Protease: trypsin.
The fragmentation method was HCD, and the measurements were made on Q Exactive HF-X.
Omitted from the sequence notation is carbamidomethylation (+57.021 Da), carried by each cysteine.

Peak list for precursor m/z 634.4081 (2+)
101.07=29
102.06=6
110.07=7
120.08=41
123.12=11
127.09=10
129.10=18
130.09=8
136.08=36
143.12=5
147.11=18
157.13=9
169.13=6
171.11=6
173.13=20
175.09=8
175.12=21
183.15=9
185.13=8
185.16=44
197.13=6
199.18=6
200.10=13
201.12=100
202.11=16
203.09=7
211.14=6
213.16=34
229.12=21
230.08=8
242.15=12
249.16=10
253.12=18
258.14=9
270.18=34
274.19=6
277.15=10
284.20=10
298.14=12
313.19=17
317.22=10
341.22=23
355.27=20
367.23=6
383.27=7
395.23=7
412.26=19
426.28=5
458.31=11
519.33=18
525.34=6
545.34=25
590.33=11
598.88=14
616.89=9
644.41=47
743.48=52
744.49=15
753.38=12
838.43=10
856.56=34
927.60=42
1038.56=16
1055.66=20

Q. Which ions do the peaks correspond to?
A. 101.07 Imm-Q, 175.12 y1, 185.16 a2, 213.16 b2, 258.14 int. SGL, 284.20 int. ALV, 313.19 int. LQA, 341.22 b3, 383.27 int. ALVV, 395.23 b4-NH3, 412.26 b4, 458.31 y4, 519.33 y10-H2O++, 525.34 b5, 545.34 y5, 644.41 y6, 743.48 y7, 856.56 y8, 927.60 y9, 1055.66 y10

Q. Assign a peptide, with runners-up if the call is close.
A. VLQALVVSGLLR (prob. 99%)

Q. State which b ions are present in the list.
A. b2, b3, b4 and b5.